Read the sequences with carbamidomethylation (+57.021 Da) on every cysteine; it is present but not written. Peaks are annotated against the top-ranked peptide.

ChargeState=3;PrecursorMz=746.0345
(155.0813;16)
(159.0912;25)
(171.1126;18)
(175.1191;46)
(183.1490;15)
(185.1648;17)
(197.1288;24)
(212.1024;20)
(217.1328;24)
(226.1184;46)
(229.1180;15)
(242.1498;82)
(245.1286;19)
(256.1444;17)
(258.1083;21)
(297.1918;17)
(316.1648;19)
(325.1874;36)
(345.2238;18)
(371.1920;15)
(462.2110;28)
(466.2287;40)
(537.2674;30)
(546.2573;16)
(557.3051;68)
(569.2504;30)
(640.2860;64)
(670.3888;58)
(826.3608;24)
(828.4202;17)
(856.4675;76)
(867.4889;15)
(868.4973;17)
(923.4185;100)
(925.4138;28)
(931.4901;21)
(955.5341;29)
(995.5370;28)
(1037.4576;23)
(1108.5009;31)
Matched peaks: y1 at 175.1191 | y4 at 569.2504 | y5 at 640.2860 | y6 at 826.3608 | y7 at 923.4185 | y7(2+) at 462.2110 | y8 at 1037.4576 | y9 at 1108.5009 | b3 at 242.1498 | internal-PFA at 316.1648 | internal-PFATE at 546.2573 | immonium W at 159.0912
ID: GALVEPFATEIANPWAYCAR [high]
PTMs: only the fixed ones
Calculated mass: 2235.0783 Da
Precursor mass error: +1.5 ppm
Matched intensity: 39%
Bond coverage: 8 of 19
Source protein: Transcriptional regulator, LysR family (SPO0206, Q5LWZ8)
Observed mass: 2235.082 Da

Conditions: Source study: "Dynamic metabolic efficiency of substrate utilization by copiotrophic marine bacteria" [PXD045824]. Species in the dataset: Alteromonas macleodii and Ruegeria pomeroyi DSS-3. Conditions of this sample: strain: DSS-3; material: cells; medium: acetate. The protease here was trypsin. Instrument: Orbitrap Fusion.